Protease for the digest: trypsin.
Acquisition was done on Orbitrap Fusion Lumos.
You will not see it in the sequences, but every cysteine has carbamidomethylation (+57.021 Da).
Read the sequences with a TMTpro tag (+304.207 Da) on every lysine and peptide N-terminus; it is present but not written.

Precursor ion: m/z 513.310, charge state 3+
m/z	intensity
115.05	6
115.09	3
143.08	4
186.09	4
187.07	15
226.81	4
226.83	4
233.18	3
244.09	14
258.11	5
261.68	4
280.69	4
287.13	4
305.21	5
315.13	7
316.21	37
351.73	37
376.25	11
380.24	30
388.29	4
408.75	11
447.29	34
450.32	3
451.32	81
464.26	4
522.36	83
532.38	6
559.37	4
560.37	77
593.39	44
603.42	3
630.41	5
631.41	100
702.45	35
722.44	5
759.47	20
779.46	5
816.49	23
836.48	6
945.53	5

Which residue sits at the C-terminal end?
K, that is, lysine.

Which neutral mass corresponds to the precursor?
The calculation (m/z − 1.00728) × 3 returns 1536.908 Da.

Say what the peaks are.
y(1) +K (451.32) | y(2) +A (522.36) | y(2)++ (261.68) | y(3) +A (593.39) | y(4) +E (722.44) | y(5) +G (779.46) | y(6) +G (836.48) | b(1) +A (376.25) | b(2) +A (447.29) | b(3) +L (560.37) | b(4) +A (631.41) | b(5) +A (702.45) | b(6) +G (759.47) | b(7) +G (816.49) | b(8) +E (945.53) | a(3) (532.38) | a(4) (603.42) | int. GG (115.05) | int. AA-CO (115.09) | int. AA (143.08) | int. AGG (186.09) | int. GE (187.07) | int. GGE (244.09) | int. GEA (258.11) | int. AGGE (315.13) | intact tag (305.21)

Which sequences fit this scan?
AALAAGGEAAK
Confidence: high, 99%

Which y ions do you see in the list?
y1, y2, y3, y4, y5 and y6.